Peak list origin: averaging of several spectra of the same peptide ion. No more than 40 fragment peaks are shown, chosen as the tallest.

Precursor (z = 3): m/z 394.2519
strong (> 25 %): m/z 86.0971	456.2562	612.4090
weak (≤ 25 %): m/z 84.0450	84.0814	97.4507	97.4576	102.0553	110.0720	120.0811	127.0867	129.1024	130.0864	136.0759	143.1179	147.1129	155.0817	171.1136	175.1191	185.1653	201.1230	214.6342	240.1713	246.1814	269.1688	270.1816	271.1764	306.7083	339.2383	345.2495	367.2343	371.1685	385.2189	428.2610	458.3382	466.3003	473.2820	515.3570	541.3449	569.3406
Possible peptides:
  LRDAIPGIVVK 99%
Formula: C54H97N15O14
Protein match: Fructose-6-phosphate aldolase 2 (fsaB, P32669)
Position in protein: 75-85
Order not fixed by the main ion series: L1-D3
Annotation: 86.0971 [L/I immonium]; 456.2562 [b4]; 612.4090 [y6]; 569.3406 [b5]; 367.2343 [int. PGIV]; 147.1129 [y1]; 541.3449 [a5]; 385.2189 [b3]; 129.1024 [y1-H2O]; 428.2610 [a4]; 155.0817 [int. PG]; 84.0814 [K-NH3 immonium]; 515.3570 [y5]; 130.0864 [y1-NH3]; 246.1814 [y2]; 306.7083 [y6^2]; 466.3003 [int. PGIVV]; 270.1816 [int. GIV]; 345.2495 [y3]; 143.1179 [int. GI-CO]; 127.0867 [b2-NH3^2]; 171.1136 [int. GI]; 458.3382 [y4]

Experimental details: The analysed material came from Escherichia coli. The fragments were produced by HCD.